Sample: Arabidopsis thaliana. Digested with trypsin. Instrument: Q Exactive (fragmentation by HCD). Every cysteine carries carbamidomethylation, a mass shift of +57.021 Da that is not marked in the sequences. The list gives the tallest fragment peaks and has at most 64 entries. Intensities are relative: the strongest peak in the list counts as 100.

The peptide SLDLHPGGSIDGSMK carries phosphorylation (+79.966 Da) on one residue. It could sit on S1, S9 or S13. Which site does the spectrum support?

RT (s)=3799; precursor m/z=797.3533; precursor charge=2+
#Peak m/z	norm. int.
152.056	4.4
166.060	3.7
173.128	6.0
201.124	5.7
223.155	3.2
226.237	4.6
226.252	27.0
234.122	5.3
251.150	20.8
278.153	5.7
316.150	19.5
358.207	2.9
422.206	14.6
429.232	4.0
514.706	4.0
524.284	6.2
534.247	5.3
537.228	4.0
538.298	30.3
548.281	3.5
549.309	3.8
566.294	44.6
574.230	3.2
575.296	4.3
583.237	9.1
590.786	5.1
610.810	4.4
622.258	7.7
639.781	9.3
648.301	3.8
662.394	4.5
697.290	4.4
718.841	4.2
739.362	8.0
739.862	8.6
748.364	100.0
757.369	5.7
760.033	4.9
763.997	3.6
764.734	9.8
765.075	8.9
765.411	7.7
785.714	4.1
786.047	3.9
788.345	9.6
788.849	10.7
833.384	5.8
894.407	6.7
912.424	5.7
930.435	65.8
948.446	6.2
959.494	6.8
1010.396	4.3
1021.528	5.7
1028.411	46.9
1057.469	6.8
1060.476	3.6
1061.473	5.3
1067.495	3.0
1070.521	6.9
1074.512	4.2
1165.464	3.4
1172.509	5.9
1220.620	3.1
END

Site = S9; peptide = SLDLHPGGS[Phospho]IDGSMK. A fit to y4 at 422.206, b10 at 1057.469 and b11 at 1172.509 is obtained with S9 and not with S13. The ions b3 at 316.150, b5 at 566.294 and y10 at 1028.411 fit S9 and not S1.

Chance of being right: 99%
Marked peaks:
a2: 173.128
b2: 201.124
internal LH-CO: 223.155
internal LH: 251.150
y2: 278.153
b3: 316.150
y4: 422.206
b4: 429.232
y10²⁺: 514.706
y11-H3PO4²⁺: 534.247
y5: 537.228
a5: 538.298
b5-H2O: 548.281
b5: 566.294
y11-H2O²⁺: 574.230
y11²⁺: 583.237
y12-H3PO4²⁺: 590.786
y12²⁺: 639.781
y13-H3PO4²⁺: 648.301
y13²⁺: 697.290
prec-H3PO4²⁺: 748.364
prec-H2O²⁺: 788.345
prec-H2O²⁺ iso1: 788.849
y9-H3PO4: 833.384
y10-H3PO4: 930.435
b10-H3PO4: 959.494
y10-H2O: 1010.396
y10: 1028.411
b10: 1057.469
y11-H3PO4: 1067.495
b11-H3PO4: 1074.512
y11: 1165.464
b11: 1172.509